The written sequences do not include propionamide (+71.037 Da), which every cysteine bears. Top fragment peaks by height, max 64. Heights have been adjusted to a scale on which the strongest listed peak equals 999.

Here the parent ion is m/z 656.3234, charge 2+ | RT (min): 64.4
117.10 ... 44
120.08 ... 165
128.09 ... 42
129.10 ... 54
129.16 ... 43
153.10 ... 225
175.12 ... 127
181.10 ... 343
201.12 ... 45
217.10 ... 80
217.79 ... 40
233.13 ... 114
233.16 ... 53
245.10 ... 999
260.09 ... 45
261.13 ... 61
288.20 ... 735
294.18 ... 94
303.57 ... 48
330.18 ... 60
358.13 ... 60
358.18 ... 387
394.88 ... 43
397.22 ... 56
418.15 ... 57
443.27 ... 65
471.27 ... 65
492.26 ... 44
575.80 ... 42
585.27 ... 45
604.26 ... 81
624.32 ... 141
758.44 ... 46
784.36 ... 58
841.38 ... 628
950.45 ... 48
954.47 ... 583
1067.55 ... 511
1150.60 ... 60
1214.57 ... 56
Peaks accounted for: 175.12 y1, 288.20 y2, 784.36 y5, 841.38 y6, 954.47 y7, 1067.55 y8, 1214.57 y9, 245.10 b2, 358.18 b3, 471.27 b4, 604.26 y4-NH3, 181.10 b2-CH4SO, 294.18 b3-CH4SO, 217.10 a2, 330.18 a3, 443.27 a4, 624.32 precursor-CH4SO 2+, 233.13 int. M[+15.9949]I-CO, 261.13 int. M[+15.9949]I
First choice: PM[+15.9949]ILGYW[+31.9898]DIR, probability 0.85; anything else, probability 0.15
Calculated mass: 1310.6329 Da
Mass error: -0.5 ppm
Explained intensity: 80%
Residues the ladder does not order: Y6-D8

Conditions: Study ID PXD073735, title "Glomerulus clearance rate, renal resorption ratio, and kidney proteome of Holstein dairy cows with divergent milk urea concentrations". Organism(s): Bos taurus. Recorded for this sample: strain: German Holstein; material: kidney cortex and medulla; medium: total mixed ration, 15% crude protein. The proteins were cleaved with trypsin. Measured on Q Exactive HF.